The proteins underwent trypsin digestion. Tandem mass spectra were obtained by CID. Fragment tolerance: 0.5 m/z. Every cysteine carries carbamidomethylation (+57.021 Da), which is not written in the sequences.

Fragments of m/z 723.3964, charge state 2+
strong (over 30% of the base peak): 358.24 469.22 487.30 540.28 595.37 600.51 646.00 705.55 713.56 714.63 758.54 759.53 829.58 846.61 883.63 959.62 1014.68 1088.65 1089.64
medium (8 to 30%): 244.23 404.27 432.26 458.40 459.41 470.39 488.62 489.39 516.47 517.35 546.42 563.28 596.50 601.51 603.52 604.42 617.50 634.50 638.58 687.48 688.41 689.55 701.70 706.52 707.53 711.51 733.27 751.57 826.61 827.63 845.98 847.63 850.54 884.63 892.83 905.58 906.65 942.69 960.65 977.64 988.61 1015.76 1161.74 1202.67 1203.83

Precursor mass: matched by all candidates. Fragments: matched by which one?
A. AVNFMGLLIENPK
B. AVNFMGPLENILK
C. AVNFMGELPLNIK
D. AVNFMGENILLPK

A

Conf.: very strong
Fragment ions: y8 at 883.63; b10 at 1088.65; prec-H2O²⁺ at 714.63; y5 at 600.51; y3 at 358.24; y4 at 487.30; y6 at 713.56; b9 at 959.62; b8 at 846.61; y9 at 1014.68; b10+i at 1089.64; b5 at 563.28; y8+i at 884.63; b5-NH3 at 546.42; b11 at 1202.67; y7 at 826.61; b9+i at 960.65; y11²⁺ at 638.58; y5+i at 601.51; b9-NH3 at 942.69; b4 at 432.26; b8+i at 847.63; y9+i at 1015.76; y7+i at 827.63; y2 at 244.23; b11+i at 1203.83; y10 at 1161.74; a4 at 404.27